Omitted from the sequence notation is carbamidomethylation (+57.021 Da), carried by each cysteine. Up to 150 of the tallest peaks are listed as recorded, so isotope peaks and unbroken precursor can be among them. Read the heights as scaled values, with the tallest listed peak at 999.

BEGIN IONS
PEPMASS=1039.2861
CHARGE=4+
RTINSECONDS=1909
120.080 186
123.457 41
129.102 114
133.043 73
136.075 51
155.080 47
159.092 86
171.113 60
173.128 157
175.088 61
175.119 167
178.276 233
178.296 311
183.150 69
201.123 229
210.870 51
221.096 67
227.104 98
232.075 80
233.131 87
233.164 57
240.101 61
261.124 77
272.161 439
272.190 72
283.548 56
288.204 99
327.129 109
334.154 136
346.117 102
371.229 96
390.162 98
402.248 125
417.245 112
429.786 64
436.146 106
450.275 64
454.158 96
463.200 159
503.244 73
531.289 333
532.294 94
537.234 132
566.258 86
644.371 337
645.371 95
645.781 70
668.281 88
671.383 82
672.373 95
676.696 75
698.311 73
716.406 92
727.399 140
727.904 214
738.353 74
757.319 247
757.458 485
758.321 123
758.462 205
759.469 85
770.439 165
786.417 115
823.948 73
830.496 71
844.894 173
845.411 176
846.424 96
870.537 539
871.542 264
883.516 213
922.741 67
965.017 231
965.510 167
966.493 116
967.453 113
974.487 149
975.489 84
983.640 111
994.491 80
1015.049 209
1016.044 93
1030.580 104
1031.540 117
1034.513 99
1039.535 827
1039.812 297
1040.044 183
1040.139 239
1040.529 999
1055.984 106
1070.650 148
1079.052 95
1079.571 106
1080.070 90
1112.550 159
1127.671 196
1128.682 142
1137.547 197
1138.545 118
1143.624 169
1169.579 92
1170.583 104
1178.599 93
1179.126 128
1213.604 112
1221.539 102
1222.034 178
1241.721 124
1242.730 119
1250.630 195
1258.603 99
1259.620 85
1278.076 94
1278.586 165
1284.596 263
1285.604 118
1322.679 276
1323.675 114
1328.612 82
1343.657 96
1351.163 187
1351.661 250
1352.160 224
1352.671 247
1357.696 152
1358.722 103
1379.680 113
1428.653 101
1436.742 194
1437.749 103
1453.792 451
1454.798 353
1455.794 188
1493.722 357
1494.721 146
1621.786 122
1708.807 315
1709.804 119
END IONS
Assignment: SLLNKDVIFLKDCVGPEVEQACANPDNGSIILLENLR
Estimated confidence: 0.99
Modifications: only the fixed ones; Formula: C180H297N49O59S2; Calculated monoisotopic mass: 4153.1188 Da; Intensity explained: 39%; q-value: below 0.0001; From protein: Phosphoglycerate kinase 2 (Pgk2, P09041); Species: Mus musculus; Precursor neutral mass: 4153.115 Da; Order not fixed by the main ion series: S1-L2, L3-D6, L10-E17, Q20-A21, A23-N24, P25-D26
Ions assigned: 175.119 y1 +R, 288.204 y2 +L, 402.248 y3 +N, 531.289 y4 +E, 644.371 y5 +L, 757.458 y6 +L, 870.537 y7 +I, 983.640 y8 +I, 1070.650 y9 +S, 1127.671 y10 +G, 1241.721 y11 +N, 1453.792 y13 +PD, 727.399 y13^2+, 201.123 b2 +SL, 671.383 b6, 770.439 b7 +V, 883.516 b8 +I, 1030.580 b9 +F, 965.017 b17^2+, 676.696 b18^3+ +V, 1079.052 b19^2+ +E, 1178.599 b21^2+ +QA, 1258.603 b22^2+ +C, 1351.163 b24^2+ +AN, 1436.742 y13-17, 1169.579 y21-17^2+, 173.128 a2, 327.129 internal NPD, 346.117 internal CAN, 371.229 internal GSII, 120.080 immonium F, 133.043 immonium C(cam), 532.294 y4 13C, 645.371 y5 13C, 727.904 y13^2+ 13C, 758.462 y6 13C, 759.469 y6 13C2, 871.542 y7 13C, 1128.682 y10 13C, 1242.730 y11 13C, 1351.661 b24^2+ 13C, 1352.160 b24^2+ 13C2, 1352.671 b24^2+ 13C3, 1437.749 y13-17 13C, 1454.798 y13 13C, 1455.794 y13 13C2

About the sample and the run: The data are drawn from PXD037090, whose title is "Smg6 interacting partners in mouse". Sample from Mus musculus. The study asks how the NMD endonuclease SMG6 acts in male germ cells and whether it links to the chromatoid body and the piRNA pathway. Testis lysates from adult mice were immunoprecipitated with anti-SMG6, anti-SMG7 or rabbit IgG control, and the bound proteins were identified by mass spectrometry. Experimental condition: material: chromatoid body from testis; genotype: control (Smg6 floxed, Ngn3-Cre negative); extract: DDX4 immunoprecipitation (chromatoid body isolation). Peptides were produced with trypsin as the protease. The spectra come from LTQ Orbitrap Elite, and fragmentation was by HCD.